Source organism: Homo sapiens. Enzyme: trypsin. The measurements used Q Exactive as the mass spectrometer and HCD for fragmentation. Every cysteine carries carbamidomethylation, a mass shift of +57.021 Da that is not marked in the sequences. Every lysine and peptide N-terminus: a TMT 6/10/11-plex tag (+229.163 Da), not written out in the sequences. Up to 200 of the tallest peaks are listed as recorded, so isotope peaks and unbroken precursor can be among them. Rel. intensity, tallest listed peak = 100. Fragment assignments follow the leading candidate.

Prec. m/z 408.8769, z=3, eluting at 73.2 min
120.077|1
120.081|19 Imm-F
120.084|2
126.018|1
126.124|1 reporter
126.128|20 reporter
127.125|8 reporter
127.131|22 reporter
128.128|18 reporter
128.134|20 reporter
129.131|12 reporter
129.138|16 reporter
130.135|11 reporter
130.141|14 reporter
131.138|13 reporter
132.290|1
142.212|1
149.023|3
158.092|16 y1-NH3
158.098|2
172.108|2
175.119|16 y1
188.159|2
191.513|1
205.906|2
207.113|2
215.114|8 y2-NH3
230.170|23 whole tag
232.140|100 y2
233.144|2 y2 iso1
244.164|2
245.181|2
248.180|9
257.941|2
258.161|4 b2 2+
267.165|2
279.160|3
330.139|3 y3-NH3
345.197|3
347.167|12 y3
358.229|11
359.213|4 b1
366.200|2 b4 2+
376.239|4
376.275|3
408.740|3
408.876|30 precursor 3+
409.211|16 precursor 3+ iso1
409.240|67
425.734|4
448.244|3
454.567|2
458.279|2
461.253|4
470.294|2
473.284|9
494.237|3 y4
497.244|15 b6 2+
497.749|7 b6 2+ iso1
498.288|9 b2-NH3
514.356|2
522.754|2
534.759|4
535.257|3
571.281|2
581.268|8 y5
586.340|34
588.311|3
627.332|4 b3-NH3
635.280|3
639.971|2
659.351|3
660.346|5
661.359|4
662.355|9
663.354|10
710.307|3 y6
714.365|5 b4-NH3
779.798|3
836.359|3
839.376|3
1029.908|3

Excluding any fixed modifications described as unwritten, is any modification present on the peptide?
None to report.

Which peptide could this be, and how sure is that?
1. ERESFDGR, confident